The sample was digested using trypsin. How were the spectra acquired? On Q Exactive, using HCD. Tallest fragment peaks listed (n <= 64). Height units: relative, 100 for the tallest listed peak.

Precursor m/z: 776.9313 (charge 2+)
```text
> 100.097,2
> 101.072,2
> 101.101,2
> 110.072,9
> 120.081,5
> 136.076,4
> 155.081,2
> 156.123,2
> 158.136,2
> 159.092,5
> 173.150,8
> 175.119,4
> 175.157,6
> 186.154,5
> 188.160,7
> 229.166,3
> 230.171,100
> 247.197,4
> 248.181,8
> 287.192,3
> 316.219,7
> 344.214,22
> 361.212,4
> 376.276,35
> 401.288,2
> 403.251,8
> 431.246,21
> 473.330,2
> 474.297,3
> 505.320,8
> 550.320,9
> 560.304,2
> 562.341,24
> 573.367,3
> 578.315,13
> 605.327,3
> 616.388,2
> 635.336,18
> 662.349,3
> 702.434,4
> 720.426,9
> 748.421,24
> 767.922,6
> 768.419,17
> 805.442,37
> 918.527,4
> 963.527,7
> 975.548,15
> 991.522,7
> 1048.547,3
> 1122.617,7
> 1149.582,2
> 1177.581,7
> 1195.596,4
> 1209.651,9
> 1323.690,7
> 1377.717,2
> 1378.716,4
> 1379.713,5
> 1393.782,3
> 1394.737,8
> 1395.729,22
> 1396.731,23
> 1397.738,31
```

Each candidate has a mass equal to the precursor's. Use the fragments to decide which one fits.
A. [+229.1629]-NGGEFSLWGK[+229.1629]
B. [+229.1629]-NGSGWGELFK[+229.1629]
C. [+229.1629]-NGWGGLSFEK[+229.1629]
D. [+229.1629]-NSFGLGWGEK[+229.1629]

D, i.e. [+229.1629]-NSFGLGWGEK[+229.1629]. The number of matched b and y ions is 5 for A, 5 for B, 7 for C and 17 for D.

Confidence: firm, 99%
Fragment ions:
120.081,immonium F
159.092,immonium W
230.171,intact tag
316.219,a1
344.214,b1
376.276,y1
403.251,a2
431.246,b2
505.320,y2
550.320,a3
560.304,b3-H2O
562.341,y3
578.315,b3
605.327,y9++
635.336,b4
720.426,a5
748.421,b5
767.922,parent-H2O++
768.419,parent-NH3++
805.442,b6
918.527,y6
963.527,a7
975.548,y7
991.522,b7
1048.547,b8
1122.617,y8
1177.581,b9
1209.651,y9